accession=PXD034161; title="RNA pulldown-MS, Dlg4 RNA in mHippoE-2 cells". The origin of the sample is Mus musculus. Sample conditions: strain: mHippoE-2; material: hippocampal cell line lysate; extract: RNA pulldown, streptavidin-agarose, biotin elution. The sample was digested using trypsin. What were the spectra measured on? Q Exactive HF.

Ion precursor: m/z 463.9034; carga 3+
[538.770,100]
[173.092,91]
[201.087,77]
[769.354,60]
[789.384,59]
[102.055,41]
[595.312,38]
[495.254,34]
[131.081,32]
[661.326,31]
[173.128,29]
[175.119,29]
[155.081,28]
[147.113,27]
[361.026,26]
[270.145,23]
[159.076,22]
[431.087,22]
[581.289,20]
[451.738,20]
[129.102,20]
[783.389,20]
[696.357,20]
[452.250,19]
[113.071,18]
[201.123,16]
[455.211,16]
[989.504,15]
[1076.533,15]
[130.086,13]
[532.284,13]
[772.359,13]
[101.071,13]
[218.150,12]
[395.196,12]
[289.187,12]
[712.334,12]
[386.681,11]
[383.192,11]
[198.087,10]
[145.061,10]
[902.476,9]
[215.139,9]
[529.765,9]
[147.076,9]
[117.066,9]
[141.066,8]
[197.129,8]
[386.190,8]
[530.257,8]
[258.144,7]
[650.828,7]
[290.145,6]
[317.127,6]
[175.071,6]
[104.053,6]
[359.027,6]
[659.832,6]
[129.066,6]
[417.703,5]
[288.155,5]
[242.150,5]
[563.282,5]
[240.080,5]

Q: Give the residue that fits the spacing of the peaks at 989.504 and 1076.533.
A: A difference of 87.029 is observed; it matches serine (S), residue mass 87.032.

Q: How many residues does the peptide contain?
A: Number of residues: 12.

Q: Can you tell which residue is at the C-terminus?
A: R, that is, arginine.

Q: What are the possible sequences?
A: AEISSIQENKDR
Confidence: confident, 99%
Alternative assignments: none found

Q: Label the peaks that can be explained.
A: 101.071 immonium Q, 102.055 immonium E, 147.076 internal-SS-CO, 173.092 a2, 173.128 internal-IS-CO, 175.071 internal-SS, 175.119 y1, 201.087 b2, 201.123 internal-IS, 242.150 internal-IQ, 270.145 internal-ISS-H2O, 288.155 internal-ISS, 290.145 y2, 383.192 b4-H2O, 386.190 y6-H2O^2+, 386.681 y6-NH3^2+, 395.196 y6^2+, 451.738 y7^2+, 495.254 y8^2+, 529.765 y9-H2O^2+, 530.257 y9-NH3^2+, 532.284 y4, 538.770 y9^2+, 595.312 y10^2+, 650.828 y11-H2O^2+, 659.832 y11^2+, 661.326 y5, 772.359 y6-NH3, 789.384 y6, 902.476 y7, 989.504 y8, 1076.533 y9

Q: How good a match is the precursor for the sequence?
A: -0.9 ppm, based on a calculated m/z of 463.9038.

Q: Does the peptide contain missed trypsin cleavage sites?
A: 1; cleavage was missed after K10.

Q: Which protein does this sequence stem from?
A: Ankycorbin (Rai14, Q9EP71), residues 314 to 325.